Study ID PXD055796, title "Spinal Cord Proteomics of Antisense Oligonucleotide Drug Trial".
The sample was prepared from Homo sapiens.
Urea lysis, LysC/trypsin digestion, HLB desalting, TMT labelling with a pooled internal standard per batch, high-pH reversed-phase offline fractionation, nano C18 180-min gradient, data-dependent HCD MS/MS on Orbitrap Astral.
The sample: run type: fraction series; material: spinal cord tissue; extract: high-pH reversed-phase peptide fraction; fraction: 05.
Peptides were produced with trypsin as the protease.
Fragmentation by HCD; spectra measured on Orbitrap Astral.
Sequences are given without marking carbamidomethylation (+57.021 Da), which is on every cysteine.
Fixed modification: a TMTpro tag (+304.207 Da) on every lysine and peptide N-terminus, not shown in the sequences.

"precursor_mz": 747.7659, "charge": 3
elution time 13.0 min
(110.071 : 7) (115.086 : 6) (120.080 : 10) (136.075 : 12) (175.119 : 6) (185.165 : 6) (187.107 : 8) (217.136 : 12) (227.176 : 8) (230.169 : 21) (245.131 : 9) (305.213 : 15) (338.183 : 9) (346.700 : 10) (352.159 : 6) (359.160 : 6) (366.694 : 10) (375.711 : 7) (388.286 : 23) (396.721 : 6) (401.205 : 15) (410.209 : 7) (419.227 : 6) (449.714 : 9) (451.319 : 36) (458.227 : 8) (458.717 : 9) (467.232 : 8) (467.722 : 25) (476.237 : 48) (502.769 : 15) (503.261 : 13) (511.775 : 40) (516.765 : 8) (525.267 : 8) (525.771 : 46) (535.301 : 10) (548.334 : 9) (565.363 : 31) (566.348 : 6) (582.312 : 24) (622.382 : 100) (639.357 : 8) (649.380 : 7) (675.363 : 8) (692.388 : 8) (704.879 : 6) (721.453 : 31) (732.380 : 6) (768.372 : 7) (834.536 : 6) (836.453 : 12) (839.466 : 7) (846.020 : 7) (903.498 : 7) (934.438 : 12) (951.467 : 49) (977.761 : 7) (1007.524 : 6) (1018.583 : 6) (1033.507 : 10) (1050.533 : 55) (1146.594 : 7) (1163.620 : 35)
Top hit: TER[+0.9840]GSDVIIMLVGNK
P(correct): 40%
Ions assigned:
| m/z | ion |
|---|---|
| 217.136 | internal-IM-CO |
| 227.176 | internal-II |
| 245.131 | internal-IM |
| 305.213 | cleaved tag |
| 338.183 | b3-NH3^2 |
| 346.700 | b3^2 |
| 366.694 | b4-NH3^2 |
| 410.209 | b5-NH3^2 |
| 451.319 | y1 |
| 467.232 | b6-H2O^2 |
| 467.722 | b6-NH3^2 |
| 476.237 | b6^2 |
| 516.765 | b7-H2O^2 |
| 525.771 | b7^2 |
| 535.301 | b2 |
| 548.334 | y2-NH3 |
| 565.363 | y2 |
| 582.312 | b8^2 |
| 622.382 | y3 |
| 675.363 | b3-NH3 |
| 692.388 | b3 |
| 721.453 | y4 |
| 732.380 | b4-NH3 |
| 834.536 | y5 |
| 934.438 | b6-NH3 |
| 951.467 | b6 |
| 1033.507 | b7-NH3 |
| 1050.533 | b7 |
| 1146.594 | b8-NH3 |
| 1163.620 | b8 |